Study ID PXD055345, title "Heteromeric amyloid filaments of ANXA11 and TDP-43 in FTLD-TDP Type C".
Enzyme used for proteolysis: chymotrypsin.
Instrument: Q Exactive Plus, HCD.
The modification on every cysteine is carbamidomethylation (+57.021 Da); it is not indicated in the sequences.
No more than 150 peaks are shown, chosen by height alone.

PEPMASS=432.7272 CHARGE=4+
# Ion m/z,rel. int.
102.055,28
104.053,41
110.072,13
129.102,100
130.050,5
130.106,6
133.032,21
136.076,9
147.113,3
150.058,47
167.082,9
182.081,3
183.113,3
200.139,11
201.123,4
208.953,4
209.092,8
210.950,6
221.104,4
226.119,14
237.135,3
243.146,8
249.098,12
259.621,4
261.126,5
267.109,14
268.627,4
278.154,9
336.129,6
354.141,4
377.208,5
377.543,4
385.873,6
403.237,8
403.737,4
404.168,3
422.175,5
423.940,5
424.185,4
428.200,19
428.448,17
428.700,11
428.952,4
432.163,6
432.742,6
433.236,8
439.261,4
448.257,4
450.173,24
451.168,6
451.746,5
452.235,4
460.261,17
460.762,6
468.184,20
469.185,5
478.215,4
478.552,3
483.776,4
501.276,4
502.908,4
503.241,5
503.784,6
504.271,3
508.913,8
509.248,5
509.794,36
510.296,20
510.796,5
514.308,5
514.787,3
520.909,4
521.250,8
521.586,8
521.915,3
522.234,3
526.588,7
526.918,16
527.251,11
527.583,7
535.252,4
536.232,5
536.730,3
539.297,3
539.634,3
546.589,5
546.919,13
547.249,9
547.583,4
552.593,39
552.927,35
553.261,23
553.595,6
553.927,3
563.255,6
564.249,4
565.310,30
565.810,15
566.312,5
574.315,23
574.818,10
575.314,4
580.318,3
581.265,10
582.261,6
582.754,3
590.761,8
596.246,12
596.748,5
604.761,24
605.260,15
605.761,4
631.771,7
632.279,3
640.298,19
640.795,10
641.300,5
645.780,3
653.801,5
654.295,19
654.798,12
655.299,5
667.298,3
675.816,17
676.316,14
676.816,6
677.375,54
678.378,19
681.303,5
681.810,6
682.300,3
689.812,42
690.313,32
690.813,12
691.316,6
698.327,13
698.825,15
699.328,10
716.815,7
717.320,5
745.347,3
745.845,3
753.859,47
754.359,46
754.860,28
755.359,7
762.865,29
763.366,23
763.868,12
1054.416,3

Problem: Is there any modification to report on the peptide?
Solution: Negative.

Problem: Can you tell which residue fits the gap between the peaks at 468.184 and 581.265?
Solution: Gap 113.081: leucine or isoleucine (L/I), residue mass 113.084.

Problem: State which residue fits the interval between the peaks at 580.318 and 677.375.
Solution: The spacing comes out at 97.057. That corresponds to proline (P), residue mass 97.053.

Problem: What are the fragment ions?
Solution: 182.081 is y1; 580.318 is y4; 677.375 is y5; 403.237 is y6^2; 460.261 is y7^2; 509.794 is y8^2; 574.315 is y9^2; 267.109 is b2; 354.141 is b3; 468.184 is b4; 581.265 is b5; 451.746 is y7-NH3^2; 501.276 is y8-NH3^2; 565.310 is y9-H2O^2; 249.098 is b2-H2O; 336.129 is b3-H2O; 450.173 is b4-H2O; 563.255 is b5-H2O; 102.055 is a1; 110.072 is imm(H); 136.076 is imm(Y); 403.737 is y6^2+i; 460.762 is y7^2+i; 469.185 is b4+i; 510.296 is y8^2+i; 510.796 is y8^2+2i; 565.810 is y9-H2O^2+i; 566.312 is y9-H2O^2+2i; 574.818 is y9^2+i; 678.378 is y5+i

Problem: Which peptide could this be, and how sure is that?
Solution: {"EHSNLEVNKPKNRY": "high"}

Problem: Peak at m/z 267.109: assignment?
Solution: The signal at m/z 267.109 is annotated b2: the first 2 residues (EH), charge 1+.

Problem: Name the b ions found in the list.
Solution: b2, b3, b4 and b5.

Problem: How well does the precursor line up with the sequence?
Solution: Taking 432.7260 as the calculated m/z, the error equals +2.7 ppm.

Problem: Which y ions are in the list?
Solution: y1, y4, y5, y6, y7, y8 and y9.